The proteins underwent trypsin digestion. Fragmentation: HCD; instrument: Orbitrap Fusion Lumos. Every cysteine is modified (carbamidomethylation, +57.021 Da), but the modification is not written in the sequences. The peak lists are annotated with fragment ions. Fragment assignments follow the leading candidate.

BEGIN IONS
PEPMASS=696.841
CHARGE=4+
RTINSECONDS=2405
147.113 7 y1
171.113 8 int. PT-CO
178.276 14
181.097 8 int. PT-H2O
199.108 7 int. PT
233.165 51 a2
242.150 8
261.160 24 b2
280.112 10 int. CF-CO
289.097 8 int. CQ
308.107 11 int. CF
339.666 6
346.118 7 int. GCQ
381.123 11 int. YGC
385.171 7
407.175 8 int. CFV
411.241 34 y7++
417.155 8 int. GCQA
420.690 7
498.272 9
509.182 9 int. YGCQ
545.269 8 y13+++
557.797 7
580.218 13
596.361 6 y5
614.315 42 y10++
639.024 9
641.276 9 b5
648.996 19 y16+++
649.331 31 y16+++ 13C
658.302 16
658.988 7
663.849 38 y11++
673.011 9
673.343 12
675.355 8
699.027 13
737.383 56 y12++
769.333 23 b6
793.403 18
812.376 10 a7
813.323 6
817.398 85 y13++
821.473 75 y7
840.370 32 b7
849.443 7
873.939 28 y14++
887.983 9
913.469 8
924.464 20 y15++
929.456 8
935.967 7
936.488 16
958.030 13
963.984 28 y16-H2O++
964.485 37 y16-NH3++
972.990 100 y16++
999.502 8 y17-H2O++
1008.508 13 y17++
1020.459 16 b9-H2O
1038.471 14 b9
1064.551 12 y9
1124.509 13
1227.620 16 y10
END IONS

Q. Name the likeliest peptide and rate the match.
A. FLYGCQAPTICFVYQDPQGRHVK - 0.99

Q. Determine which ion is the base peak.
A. The ion y16++ gives the peak at m/z 972.990; it corresponds to the last 16 residues (PTICFVYQDPQGRHVK), charge 2+.

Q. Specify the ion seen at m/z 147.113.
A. m/z 147.113 = y1; the last residue (K), charge 1+.